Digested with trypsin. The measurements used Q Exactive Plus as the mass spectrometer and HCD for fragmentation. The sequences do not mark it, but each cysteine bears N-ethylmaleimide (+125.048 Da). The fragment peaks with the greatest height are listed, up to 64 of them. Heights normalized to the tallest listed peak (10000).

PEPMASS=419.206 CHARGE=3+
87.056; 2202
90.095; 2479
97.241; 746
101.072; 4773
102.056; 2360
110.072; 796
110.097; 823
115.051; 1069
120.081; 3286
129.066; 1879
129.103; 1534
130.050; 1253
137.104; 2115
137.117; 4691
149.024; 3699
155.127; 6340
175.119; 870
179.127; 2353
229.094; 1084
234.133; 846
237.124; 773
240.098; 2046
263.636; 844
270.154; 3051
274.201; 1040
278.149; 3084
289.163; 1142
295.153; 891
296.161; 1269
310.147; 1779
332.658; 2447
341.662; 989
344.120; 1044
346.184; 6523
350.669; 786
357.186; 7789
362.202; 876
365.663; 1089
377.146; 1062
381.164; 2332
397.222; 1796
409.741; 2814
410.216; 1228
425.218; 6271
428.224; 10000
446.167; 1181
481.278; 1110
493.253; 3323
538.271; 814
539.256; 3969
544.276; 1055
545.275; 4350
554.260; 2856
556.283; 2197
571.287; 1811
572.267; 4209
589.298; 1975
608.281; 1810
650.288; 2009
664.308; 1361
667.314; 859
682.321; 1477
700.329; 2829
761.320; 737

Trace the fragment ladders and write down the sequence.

Taking the precursor at m/z 419.206 with its charge of 3+, we get a neutral mass of 1254.596 Da.

The y series goes from the C-terminus, and its starting value is water plus a proton (19.018):
y1 155.127: +136.109 = K(+8.01)
y2 270.154: +115.027 = D
y3 357.186: +87.032 = S
y4 428.224: +71.038 = A
y5 556.283: +128.059 = Q
Whole peptide (MH+) minus the last y ion: 699.32 = unidentified residues

Here is the b series, read from the N-terminus and starting from a proton (1.007):
b? 296.161: +295.154 = unidentified residues
b? 572.267: +276.106 = a mass that would fit E + F
b? 700.329: +128.062 = Q

What the steps support is [295.154 Da][276.106 Da]QQASDK[Label:13C(6)15N(2)]; they leave the rest open.

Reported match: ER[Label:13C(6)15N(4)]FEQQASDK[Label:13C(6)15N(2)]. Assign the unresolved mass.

295.154 Da is ER[Label:13C(6)15N(4)], whose residues add up to 295.152.
276.106 Da is FE, whose residues add up to 276.111.
Calculated mass 1254.596 Da; observed 1254.596 Da.

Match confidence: very high, 99%
Explained peaks: 428.22 (y4+), 357.19 (y3+), 155.13 (y1+), 425.22 (b3-H2O+), 101.07 (immonium Q), 137.12 (y1-H2O+), 572.27 (b4+), 539.26 (y5-NH3+), 120.08 (immonium F), 278.15 (b2-H2O+), 270.15 (y2+), 554.26 (b4-H2O+), 700.33 (b5+), 102.06 (a1+), 556.28 (y5+), 571.29 (int R[Label:13C(6)15N(4)]FEQ), 682.32 (b5-H2O+), 296.16 (b2+), 410.22 (y4-H2O+), 544.28 (a4+), 341.66 (b5-H2O++), 667.31 (y6-NH3+), 538.27 (y5-H2O+), 350.67 (b5++)